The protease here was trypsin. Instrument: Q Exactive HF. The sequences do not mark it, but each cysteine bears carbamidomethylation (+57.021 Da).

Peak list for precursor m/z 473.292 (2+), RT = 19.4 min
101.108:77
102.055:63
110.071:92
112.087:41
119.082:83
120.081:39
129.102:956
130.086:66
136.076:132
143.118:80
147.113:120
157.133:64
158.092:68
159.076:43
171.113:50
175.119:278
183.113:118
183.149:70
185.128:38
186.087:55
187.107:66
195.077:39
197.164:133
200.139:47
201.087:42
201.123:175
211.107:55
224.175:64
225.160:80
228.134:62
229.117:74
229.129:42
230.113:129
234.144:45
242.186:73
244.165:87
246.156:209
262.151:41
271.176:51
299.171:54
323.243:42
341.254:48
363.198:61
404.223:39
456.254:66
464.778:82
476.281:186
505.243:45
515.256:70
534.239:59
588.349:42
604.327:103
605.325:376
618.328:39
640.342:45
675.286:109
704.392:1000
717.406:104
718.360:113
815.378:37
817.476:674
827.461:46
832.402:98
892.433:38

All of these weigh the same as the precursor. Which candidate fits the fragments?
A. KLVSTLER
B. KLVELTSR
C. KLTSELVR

KLVELTSR, labeled B. How many b and y ions match? 6 for A, 9 for B and 4 for C.

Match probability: 99%
What each peak is: a1 at 101.108 | imm E at 102.055 | imm R-NH3 at 112.087 | y1-NH3 at 158.092 | y1 at 175.119 | int. VE-CO at 201.123 | int. VE-H2O at 211.107 | b2-H2O at 224.175 | b2-NH3 at 225.160 | int. VE at 229.117 | b2 at 242.186 | y2 at 262.151 | b3-H2O at 323.243 | b3 at 341.254 | y3 at 363.198 | prec-NH3²⁺ at 464.778 | y4 at 476.281 | y5 at 605.325 | y6 at 704.392 | y7 at 817.476